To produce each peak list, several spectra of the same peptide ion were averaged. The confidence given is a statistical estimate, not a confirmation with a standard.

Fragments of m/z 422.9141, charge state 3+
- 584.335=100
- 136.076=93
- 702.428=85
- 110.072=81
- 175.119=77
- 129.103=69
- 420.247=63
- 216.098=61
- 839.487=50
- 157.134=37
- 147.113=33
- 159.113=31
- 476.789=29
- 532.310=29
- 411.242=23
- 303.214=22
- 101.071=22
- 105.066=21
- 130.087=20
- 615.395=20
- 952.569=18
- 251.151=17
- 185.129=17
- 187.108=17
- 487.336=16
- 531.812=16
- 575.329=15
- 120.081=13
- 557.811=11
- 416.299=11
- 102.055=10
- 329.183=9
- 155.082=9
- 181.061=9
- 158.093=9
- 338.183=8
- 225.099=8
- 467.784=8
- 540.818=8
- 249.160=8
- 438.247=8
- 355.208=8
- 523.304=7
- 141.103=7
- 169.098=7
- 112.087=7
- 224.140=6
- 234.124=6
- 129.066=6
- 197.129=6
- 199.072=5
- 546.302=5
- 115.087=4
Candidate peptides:
#1 VSQLHSQAIKR (0.99)
Calculated mass: 1265.7204 Da; Intensity explained: 72%; Bonds covered: 10 of 10; From protein: RNA polymerase sigma factor FliA (fliA, P0AEM6); Residues: 221-231; Species: Escherichia coli; Order not fixed by the main ion series: none
Fragment ions: y10^2+ at 584.335, y6 at 702.428, imm H at 110.072, y1 at 175.119, y7^2+ at 420.247, internal SQ at 216.098, y7 at 839.487, internal AI-CO at 157.134, a2 at 159.113, y8^2+ at 476.789, y9-NH3^2+ at 532.310, y7-H2O^2+ at 411.242, y2 at 303.214, imm Q at 101.071, y5 at 615.395, y8 at 952.569, internal LH at 251.151, internal AI at 185.129, b2 at 187.108, y4 at 487.336, y9-H2O^2+ at 531.812, y10-H2O^2+ at 575.329, y3 at 416.299, internal SQL at 329.183, y1-NH3 at 158.093, internal LHS at 338.183, internal HS at 225.099, y8-H2O^2+ at 467.784, y9^2+ at 540.818, b2-H2O at 169.098, imm R-NH3 at 112.087

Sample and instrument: The analysed material came from Escherichia coli. Dissociation method: HCD.